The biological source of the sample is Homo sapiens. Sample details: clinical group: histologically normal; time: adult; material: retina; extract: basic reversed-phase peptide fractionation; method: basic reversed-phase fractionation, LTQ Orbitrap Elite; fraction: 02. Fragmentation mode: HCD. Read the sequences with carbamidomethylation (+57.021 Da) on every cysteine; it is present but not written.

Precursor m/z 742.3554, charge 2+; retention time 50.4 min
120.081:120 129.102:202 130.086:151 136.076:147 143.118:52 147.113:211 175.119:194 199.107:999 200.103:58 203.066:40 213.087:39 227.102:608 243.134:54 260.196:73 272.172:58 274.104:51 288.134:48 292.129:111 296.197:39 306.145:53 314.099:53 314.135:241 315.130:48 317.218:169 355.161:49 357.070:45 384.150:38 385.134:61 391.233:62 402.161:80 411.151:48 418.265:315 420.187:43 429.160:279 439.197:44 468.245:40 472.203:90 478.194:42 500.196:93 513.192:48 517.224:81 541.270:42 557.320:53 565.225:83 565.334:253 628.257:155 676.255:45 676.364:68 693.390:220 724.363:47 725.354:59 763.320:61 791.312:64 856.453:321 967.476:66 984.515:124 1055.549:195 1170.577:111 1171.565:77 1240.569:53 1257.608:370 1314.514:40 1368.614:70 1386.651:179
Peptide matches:
* PESDAQYQFTGIK | high
Monoisotopic mass: 1482.6991 Da
Cleavages seen: 12 of 12
Species: Homo sapiens
Precursor neutral mass: 1482.696 Da
Order taken from the database: none
Matched peaks:
120.081 120 immonium F
129.102 202 y1-H2O
130.086 151 y1-NH3
136.076 147 immonium Y
143.118 52 unassigned
147.113 211 y1
175.119 194 unassigned
199.107 999 a2
200.103 58 internal AQ
203.066 40 internal SD
213.087 39 unassigned
227.102 608 b2
243.134 54 unassigned
260.196 73 y2
272.172 58 unassigned
274.104 51 internal SDA
288.134 48 internal FTG-H2O
292.129 111 internal QY
296.197 39 unassigned
306.145 53 internal FTG
314.099 53 unassigned
314.135 241 b3
315.130 48 internal DAQ
317.218 169 y3
355.161 49 unassigned
357.070 45 unassigned
384.150 38 unassigned
385.134 61 unassigned
391.233 62 unassigned
402.161 80 internal SDAQ
411.151 48 b4-H2O
418.265 315 y4
420.187 43 internal QYQ
429.160 279 b4
439.197 44 internal YQF
468.245 40 unassigned
472.203 90 a5
478.194 42 internal DAQY
500.196 93 b5
513.192 48 unassigned
517.224 81 unassigned
541.270 42 unassigned
557.320 53 unassigned
565.225 83 unassigned
565.334 253 y5
628.257 155 b6
676.255 45 unassigned
676.364 68 y6-NH3
693.390 220 y6
724.363 47 unassigned
725.354 59 unassigned
763.320 61 a7
791.312 64 b7
856.453 321 y7
967.476 66 unassigned
984.515 124 y8
1055.549 195 y9
1170.577 111 y10
1171.565 77 unassigned
1240.569 53 unassigned
1257.608 370 y11
1314.514 40 unassigned
1368.614 70 unassigned
1386.651 179 y12